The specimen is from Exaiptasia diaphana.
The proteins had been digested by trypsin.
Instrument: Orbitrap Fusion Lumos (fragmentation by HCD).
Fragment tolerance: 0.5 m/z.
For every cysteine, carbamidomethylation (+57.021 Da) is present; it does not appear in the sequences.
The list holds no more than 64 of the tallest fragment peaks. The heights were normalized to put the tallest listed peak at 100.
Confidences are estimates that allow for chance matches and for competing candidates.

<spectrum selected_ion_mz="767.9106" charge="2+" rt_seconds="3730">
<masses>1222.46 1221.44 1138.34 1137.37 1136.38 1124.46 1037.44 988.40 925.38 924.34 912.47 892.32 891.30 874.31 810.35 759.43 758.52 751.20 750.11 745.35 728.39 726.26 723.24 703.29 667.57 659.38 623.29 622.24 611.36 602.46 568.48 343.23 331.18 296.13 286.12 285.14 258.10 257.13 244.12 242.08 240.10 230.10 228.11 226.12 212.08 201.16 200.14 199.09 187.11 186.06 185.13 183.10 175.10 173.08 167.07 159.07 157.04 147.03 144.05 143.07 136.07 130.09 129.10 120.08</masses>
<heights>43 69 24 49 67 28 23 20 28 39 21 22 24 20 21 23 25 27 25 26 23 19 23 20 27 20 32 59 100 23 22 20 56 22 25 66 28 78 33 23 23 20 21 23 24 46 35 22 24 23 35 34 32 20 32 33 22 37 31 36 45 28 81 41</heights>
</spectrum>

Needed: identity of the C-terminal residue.
Lysine (K)

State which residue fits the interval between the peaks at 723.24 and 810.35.
A residue mass of 87.03, that of serine (S), matches the observed gap of 87.11.

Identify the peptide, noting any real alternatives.
ISIPSLNSTYQPSK
Estimated confidence: confident

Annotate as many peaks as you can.
y1-H2O 129.10; immonium Y 136.07; y1 147.03; a2 173.08; b2-H2O 183.10; b2 201.16; b3-H2O 296.13; y3 331.18; b6 or y11^2+ 611.36; y5 622.24; y5 iso1 623.29; y6 723.24; y7 810.35; y8 924.34; y8 iso1 925.38; y9 1037.44; y10 1124.46; y11 1221.44; y11 iso1 1222.46

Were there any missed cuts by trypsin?
No, none.

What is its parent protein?
Uncharacterized protein (A0A913XRT0), residues 502 to 515; the same sequence is also encoded elsewhere (other genes: 1).

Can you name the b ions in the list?
b2.

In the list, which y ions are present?
y1, y3, y5, y6, y7, y8, y9, y10 and y11.